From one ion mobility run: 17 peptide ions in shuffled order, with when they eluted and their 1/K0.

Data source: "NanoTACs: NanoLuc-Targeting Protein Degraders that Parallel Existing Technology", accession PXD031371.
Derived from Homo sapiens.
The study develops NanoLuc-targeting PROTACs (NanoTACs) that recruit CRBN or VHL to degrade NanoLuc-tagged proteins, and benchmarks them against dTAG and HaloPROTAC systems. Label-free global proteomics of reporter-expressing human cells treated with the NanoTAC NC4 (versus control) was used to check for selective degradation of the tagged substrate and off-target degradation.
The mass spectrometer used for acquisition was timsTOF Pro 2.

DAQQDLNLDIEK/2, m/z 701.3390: 68.8 min, 1/K0 0.961
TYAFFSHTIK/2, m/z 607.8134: 63.1 min, 1/K0 0.932
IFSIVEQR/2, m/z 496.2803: 62.7 min, 1/K0 0.821
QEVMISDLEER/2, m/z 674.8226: 67.7 min, 1/K0 0.973
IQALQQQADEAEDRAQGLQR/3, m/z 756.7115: 65.8 min, 1/K0 0.933
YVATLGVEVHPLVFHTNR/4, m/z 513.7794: 81.6 min, 1/K0 0.834
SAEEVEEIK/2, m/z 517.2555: 40.0 min, 1/K0 0.819
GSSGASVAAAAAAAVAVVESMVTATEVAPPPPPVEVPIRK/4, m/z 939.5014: 118.6 min, 1/K0 1.096
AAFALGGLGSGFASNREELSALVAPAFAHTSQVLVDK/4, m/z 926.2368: 108.6 min, 1/K0 1.171
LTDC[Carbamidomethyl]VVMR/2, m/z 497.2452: 48.1 min, 1/K0 0.826
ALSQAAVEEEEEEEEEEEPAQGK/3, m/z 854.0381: 67.0 min, 1/K0 1.046
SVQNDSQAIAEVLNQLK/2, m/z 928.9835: 101.4 min, 1/K0 1.102
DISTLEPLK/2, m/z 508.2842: 69.9 min, 1/K0 0.812
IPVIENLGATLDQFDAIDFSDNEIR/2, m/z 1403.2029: 114.1 min, 1/K0 1.335
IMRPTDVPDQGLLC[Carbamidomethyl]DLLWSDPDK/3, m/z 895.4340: 106.6 min, 1/K0 0.954
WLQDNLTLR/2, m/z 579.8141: 77.6 min, 1/K0 0.885
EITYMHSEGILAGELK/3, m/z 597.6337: 81.3 min, 1/K0 0.811